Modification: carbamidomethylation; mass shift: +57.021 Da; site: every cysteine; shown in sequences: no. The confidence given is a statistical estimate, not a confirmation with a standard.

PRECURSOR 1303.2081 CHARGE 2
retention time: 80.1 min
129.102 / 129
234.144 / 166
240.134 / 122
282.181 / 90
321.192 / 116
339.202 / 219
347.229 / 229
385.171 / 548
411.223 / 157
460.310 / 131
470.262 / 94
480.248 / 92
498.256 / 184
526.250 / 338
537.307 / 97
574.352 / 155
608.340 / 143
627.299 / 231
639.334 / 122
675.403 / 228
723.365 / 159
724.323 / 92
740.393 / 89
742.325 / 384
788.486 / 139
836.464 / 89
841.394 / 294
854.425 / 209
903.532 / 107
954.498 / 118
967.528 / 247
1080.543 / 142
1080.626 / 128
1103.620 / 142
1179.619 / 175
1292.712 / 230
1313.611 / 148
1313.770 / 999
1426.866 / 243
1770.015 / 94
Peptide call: [-17.0265]-QKVPTADLEDVLPLAEDITNILSK (very high, 99%)
Cleavages seen: 11 of 23; From protein: Vitamin D-binding protein (GC, P02774); Location: 241-264; Protein's organism: Homo sapiens
Interpreted peaks: 234.144 is y2; 347.229 is y3; 460.310 is y4; 574.352 is y5; 675.403 is y6; 788.486 is y7; 240.134 is b2; 339.202 is b3; 537.307 is b5; 608.340 is b6; 723.365 is b7; 129.102 is y1-18; 321.192 is b3-18; 282.181 is internal-PLA; 385.171 is internal-PTAD; 411.223 is internal-PLAE; 498.256 is internal-PTADL; 526.250 is internal-PLAED; 627.299 is internal-PTADLE; 639.334 is internal-PLAEDI

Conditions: Source species: Homo sapiens. The peptide ions were fragmented by HCD.